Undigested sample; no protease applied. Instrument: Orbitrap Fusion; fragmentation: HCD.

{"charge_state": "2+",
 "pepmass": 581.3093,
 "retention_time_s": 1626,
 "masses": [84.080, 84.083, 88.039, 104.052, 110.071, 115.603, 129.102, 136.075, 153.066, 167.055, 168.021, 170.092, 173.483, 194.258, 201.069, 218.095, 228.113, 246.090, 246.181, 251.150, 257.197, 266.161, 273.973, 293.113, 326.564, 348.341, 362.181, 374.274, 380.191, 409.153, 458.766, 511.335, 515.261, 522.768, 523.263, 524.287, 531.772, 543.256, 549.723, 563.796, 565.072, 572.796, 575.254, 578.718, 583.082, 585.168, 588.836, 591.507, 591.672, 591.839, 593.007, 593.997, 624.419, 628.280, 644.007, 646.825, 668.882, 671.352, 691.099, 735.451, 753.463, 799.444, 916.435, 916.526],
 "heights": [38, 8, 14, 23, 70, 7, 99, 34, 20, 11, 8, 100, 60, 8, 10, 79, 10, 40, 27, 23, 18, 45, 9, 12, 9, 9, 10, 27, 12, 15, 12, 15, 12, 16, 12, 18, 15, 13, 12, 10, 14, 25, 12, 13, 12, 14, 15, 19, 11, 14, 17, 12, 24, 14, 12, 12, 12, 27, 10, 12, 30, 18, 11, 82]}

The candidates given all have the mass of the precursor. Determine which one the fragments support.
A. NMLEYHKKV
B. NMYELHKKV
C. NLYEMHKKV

Answer: B
Count of matched b and y ions: 9 for A, 12 for B and 6 for C.

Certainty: 99%
Fragment assignments: 84.08 (Imm-K-NH3) | 104.05 (Imm-M) | 110.07 (Imm-H) | 136.08 (Imm-Y) | 218.10 (a2) | 246.09 (b2) | 246.18 (y2) | 362.18 (internal ELH-H2O) | 374.27 (y3) | 380.19 (internal ELH) | 409.15 (b3) | 458.77 (y7²⁺) | 511.34 (y4) | 522.77 (b8²⁺) | 524.29 (y8²⁺) | 543.26 (internal YELH) | 572.80 (precursor-NH3²⁺) | 624.42 (y5) | 735.45 (y6-H2O) | 753.46 (y6) | 916.44 (b7) | 916.53 (y7)